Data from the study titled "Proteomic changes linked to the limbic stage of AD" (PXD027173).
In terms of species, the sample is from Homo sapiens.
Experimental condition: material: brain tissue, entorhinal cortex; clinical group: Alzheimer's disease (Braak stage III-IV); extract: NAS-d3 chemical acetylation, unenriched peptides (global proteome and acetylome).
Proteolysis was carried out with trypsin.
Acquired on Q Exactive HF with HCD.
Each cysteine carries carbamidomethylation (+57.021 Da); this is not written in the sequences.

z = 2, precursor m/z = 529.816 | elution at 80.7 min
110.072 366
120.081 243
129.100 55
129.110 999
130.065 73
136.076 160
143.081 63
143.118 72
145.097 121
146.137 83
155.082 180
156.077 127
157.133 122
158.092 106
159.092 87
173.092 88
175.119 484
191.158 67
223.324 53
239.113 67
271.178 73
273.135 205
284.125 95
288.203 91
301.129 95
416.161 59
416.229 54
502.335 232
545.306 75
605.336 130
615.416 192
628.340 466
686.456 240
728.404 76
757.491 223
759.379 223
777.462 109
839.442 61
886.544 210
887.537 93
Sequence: ATEAAITILR, 99%
Formula: C46H83N13O15; Share of listed intensity explained: 35%; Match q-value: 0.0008; Species: Homo sapiens; Neutral mass: 1057.617 Da; Specificity: one end was not made by the enzyme; Residues the ladder does not order: A1-T2, T7-I8
Ion assignments: 145.097 (a2+); 155.082 (b2-H2O+); 158.092 (y1-NH3+); 173.092 (b2+); 175.119 (y1+); 271.178 (y2-NH3+); 284.125 (b3-H2O+); 288.203 (y2+); 502.335 (y4+); 615.416 (y5+); 686.456 (y6+); 757.491 (y7+); 886.544 (y8+)